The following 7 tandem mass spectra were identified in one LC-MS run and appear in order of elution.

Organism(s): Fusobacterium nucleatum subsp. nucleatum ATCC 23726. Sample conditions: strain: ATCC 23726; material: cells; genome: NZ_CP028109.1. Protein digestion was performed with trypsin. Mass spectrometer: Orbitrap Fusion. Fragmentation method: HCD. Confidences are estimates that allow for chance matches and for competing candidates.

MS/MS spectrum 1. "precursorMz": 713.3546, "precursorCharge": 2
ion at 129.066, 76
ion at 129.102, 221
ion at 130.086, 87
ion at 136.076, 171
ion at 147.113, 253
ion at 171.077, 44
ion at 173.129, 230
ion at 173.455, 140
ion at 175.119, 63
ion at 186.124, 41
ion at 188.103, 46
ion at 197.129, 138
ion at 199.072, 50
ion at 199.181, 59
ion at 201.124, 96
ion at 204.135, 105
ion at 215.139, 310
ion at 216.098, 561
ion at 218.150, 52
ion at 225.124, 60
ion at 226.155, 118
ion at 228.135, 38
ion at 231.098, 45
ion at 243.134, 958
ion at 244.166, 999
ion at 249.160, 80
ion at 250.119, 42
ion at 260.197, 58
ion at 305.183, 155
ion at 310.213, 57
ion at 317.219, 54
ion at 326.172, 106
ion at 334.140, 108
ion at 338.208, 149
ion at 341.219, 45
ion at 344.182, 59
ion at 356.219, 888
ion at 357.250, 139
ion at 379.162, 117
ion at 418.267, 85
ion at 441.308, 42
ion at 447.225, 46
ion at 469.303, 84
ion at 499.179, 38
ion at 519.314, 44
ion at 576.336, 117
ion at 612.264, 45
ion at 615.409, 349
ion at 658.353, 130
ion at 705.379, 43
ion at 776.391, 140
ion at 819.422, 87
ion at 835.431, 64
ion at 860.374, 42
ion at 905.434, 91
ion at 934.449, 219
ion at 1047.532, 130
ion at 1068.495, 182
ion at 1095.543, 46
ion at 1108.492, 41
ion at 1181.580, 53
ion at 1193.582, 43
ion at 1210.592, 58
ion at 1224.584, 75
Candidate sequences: {"SIESGDRDFTLGK with an M+1 precursor": "good"}
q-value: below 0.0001
Precursor neutral mass: 1424.695 Da (M+1 peak)
Stretches of unproven order: S1-I2, S4-D8
Fragment assignments: 147.113: y1, 204.135: y2, 317.219: y3, 418.267: y4, 1095.543: y10, 1224.584: y11, 201.124: b2, 860.374: b8, 1108.492: b10, 129.102: y1-H2O, 130.086: y1-NH3, 186.124: y2-H2O, 173.129: a2

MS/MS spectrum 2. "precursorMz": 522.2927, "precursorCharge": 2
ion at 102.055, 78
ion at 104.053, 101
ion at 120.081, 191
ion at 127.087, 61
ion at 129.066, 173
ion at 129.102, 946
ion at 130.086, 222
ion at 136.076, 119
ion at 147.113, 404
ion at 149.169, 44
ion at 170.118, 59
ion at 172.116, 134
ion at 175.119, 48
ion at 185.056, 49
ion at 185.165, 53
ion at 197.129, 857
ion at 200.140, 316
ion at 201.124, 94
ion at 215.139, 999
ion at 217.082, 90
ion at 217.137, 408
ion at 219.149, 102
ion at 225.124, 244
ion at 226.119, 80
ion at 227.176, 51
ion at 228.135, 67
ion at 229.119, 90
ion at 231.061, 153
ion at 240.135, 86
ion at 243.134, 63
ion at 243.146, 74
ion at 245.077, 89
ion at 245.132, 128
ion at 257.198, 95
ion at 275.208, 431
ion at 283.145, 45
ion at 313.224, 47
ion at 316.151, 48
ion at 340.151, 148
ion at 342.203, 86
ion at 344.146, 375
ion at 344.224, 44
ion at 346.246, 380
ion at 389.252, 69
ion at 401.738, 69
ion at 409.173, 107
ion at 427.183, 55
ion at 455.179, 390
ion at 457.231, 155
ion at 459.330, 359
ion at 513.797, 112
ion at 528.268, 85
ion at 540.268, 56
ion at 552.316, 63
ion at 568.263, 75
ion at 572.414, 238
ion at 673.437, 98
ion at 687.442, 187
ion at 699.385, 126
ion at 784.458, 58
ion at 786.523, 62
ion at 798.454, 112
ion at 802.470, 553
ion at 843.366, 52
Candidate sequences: {"MLVFYNKK with an M+1 precursor": "firm"}
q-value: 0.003
Precursor neutral mass: 1042.571 Da (M+1 peak)
Stretches of unproven order: M1-L2
Fragment assignments: 147.113: y1, 275.208: y2, 389.252: y3, 552.316: y4, 699.385: y5, 798.454: y6, 245.132: b2, 129.102: y1-H2O, 130.086: y1-NH3, 257.198: y2-H2O, 217.137: a2, 104.053: imm(M), 120.081: imm(F), 136.076: imm(Y)

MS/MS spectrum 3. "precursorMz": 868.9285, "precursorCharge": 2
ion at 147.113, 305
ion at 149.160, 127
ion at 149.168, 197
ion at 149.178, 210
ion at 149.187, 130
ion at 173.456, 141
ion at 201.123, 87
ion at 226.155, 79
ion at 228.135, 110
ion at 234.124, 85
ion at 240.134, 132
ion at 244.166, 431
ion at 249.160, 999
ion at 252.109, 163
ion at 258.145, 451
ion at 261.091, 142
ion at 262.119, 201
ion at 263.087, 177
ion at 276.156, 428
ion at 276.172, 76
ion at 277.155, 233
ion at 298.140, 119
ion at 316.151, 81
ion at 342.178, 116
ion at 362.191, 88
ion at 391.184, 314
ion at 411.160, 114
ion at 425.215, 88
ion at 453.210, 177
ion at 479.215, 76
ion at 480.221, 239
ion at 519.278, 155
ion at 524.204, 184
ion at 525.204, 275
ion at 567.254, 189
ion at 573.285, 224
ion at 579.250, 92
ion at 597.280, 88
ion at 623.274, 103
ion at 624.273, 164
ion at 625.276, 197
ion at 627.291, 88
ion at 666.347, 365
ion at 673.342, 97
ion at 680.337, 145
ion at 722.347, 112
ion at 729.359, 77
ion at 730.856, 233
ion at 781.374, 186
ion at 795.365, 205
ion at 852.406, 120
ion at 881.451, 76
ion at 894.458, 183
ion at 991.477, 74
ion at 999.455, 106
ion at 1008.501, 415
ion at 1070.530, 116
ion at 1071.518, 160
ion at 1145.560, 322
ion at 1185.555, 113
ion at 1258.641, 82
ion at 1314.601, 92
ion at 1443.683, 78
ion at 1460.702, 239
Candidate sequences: {"YIN[Deamidated]SIHNLDFKDEK": "firm"}
Error: +0.4 ppm
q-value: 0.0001
Precursor neutral mass: 1735.842 Da
Stretches of unproven order: Y1-I2
Fragment assignments: 147.113: y1, 276.156: y2, 391.184: y3, 519.278: y4, 666.347: y5, 781.374: y6, 894.458: y7, 1008.501: y8, 1145.560: y9, 573.285: y9++, 1258.641: y10, 673.342: y11++, 1460.702: y12, 730.856: y12++, 277.155: b2, 479.215: b4, 729.359: b6, 1071.518: b9, 258.145: y2-H2O, 991.477: y8-NH3, 1443.683: b12-H2O, 722.347: b12-H2O++, 249.160: a2, 201.123: int SI, 228.135: int NL, 252.109: int HN, 276.172: int FK, 298.140: int IN[Deamidated]S-H2O, 316.151: int IN[Deamidated]S, 453.210: int N[Deamidated]SIH, 480.221: int HNLD

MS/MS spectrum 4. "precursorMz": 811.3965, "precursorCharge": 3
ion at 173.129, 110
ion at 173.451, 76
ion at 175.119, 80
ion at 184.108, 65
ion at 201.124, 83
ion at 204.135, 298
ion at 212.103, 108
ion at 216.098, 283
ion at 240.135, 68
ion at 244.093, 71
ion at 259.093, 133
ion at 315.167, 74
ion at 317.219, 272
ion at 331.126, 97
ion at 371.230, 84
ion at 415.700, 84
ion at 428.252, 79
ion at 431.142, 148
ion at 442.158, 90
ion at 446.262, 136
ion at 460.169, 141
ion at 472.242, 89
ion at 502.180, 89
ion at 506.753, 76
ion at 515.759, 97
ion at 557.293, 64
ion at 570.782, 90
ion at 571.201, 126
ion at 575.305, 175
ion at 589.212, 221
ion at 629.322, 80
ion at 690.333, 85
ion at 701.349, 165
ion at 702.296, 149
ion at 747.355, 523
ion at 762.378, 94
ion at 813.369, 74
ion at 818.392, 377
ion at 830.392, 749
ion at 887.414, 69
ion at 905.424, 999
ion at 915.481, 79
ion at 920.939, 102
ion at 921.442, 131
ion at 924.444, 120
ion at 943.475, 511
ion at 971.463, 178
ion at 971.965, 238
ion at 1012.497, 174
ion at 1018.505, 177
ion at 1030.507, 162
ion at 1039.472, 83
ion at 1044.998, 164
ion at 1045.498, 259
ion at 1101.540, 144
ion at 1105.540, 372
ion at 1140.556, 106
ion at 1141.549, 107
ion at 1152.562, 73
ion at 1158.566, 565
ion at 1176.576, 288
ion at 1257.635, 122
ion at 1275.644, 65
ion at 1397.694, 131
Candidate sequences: {"QTLFTTTDRTNIDENETYIR with an M+1 precursor": "good"}
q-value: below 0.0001
Precursor neutral mass: 2431.168 Da (M+1 peak)
Stretches of unproven order: Q1-T2, T6-D8, R9-N11, E14-I19
Fragment assignments: 175.119: y1, 924.444: y7, 1039.472: y8, 1152.562: y9, 762.378: y12++, 920.939: y15++, 971.463: y16++, 1044.998: y17++, 1101.540: y18++, 212.103: b2-H2O, 921.442: y15++ isotope, 971.965: y16++ isotope, 1045.498: y17++ isotope

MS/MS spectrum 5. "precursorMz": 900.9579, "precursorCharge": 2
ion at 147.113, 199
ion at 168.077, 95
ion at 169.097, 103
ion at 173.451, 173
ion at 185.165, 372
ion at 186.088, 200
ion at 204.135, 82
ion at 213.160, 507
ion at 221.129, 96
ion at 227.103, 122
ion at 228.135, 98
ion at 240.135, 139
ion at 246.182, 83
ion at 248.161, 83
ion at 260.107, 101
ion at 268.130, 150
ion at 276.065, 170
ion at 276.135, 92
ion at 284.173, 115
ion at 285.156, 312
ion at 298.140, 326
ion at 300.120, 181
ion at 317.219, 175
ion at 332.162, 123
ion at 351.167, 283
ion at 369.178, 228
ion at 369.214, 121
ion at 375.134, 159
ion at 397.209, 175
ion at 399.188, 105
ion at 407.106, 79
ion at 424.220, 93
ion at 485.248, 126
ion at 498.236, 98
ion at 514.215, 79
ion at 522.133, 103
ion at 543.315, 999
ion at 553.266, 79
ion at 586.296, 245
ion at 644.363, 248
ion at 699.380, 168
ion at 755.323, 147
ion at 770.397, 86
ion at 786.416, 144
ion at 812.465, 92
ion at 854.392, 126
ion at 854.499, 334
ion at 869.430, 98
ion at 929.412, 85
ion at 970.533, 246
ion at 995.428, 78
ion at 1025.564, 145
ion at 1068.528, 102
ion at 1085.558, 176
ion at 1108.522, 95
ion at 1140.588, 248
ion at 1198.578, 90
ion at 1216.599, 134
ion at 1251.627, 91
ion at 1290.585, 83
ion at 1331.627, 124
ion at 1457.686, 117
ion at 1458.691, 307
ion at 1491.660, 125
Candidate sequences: {"QGVTFQN[Deamidated]GNPLTPEAVK": "firm"}
Error: -2.3 ppm
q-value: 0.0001
Precursor neutral mass: 1799.901 Da
Stretches of unproven order: Q1-G2, T4-Q6, G8-N9, P10-L11, P13-E14
Fragment assignments: 147.113: y1, 246.182: y2, 317.219: y3, 543.315: y5, 644.363: y6, 854.499: y8, 1025.564: y10, 1140.588: y11, 186.088: b2, 285.156: b3, 1251.627: y12-NH3, 168.077: b2-H2O, 268.130: b3-NH3, 369.178: b4-NH3, 929.412: b9-H2O, 298.140: int PEA, 397.209: int PEAV, 399.188: int TPEA

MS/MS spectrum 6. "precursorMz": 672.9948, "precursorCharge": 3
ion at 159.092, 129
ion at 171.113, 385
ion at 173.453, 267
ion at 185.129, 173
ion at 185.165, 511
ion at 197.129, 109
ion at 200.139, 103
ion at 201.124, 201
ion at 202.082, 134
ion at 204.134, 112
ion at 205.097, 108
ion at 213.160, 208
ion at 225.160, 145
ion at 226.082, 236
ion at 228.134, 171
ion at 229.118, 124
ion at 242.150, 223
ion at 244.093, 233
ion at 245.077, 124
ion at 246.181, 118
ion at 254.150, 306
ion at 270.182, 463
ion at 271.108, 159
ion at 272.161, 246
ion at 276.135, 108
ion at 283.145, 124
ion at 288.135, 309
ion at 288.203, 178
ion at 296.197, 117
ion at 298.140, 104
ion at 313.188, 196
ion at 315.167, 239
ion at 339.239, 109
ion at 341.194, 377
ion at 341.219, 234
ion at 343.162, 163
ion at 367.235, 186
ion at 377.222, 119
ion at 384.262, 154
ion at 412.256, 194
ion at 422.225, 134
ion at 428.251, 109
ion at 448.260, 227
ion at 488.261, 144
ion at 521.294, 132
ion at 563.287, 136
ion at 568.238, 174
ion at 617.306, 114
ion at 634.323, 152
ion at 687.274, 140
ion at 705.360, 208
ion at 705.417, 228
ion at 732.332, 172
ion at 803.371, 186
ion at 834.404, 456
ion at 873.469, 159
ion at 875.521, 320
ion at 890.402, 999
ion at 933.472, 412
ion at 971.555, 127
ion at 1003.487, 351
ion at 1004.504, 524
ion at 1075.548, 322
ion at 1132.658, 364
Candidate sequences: {"ENLNDLSNLISADEFHGK with an M+1 precursor": "firm"}
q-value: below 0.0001
Precursor neutral mass: 2015.963 Da (M+1 peak)
Stretches of unproven order: E1-N2, L3-L9, G17-K18
Fragment assignments: 204.134: y2, 341.194: y3, 488.261: y4, 617.306: y5, 732.332: y6, 803.371: y7, 890.402: y8, 1003.487: y9, 244.093: b2, 226.082: b2-H2O, 568.238: b5-H2O, 254.150: int ISA-H2O, 272.161: int ISA, 315.167: int LSN, 341.219: int NLI, 343.162: int LND, 428.251: int LSNL

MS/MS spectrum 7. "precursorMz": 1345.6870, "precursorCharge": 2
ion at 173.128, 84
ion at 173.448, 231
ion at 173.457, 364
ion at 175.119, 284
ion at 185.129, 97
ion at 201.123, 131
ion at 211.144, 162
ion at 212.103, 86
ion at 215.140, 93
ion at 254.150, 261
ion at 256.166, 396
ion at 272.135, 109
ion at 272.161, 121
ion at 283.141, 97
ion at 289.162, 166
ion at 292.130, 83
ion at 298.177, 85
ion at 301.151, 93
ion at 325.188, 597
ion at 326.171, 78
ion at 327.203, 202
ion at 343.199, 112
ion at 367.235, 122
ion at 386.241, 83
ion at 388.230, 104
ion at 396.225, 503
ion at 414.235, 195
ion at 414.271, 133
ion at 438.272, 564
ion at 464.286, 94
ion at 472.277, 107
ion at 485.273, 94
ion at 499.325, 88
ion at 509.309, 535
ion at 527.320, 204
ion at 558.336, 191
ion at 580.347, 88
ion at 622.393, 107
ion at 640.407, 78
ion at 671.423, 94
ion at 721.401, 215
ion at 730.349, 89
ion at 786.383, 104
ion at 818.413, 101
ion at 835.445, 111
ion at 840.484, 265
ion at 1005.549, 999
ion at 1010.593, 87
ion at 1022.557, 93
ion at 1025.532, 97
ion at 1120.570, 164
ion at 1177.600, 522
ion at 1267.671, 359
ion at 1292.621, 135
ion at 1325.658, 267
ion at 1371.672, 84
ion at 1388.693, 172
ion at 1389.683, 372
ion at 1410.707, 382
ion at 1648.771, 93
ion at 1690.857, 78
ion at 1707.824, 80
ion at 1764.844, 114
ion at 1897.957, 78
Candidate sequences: {"AALASIIATNGGFNPNGN[Deamidated]GLNYGLVNR with an M+1 precursor": "good"}
Precursor neutral mass: 2689.359 Da (M+1 peak)
Stretches of unproven order: A1-L3, A8-N14, P15-N16, G19-L20, G23-L24
Fragment assignments: 175.119: y1, 289.162: y2, 388.230: y3, 558.336: y5, 721.401: y6, 835.445: y7, 1005.549: y9, 1120.570: y10, 1177.600: y11, 1388.693: y13, 256.166: b3, 327.203: b4, 414.235: b5, 527.320: b6, 640.407: b7, 272.135: y2-NH3, 818.413: y7-NH3, 1371.672: y13-NH3, 396.225: b5-H2O, 509.309: b6-H2O, 622.393: b7-H2O, 1022.557: b12-H2O, 386.241: a5, 499.325: a6, 173.128: int SI-CO, 185.129: int AL, 201.123: int SI, 212.103: int NP, 254.150: int LAS-H2O, 272.161: int LAS, 343.199: int ALAS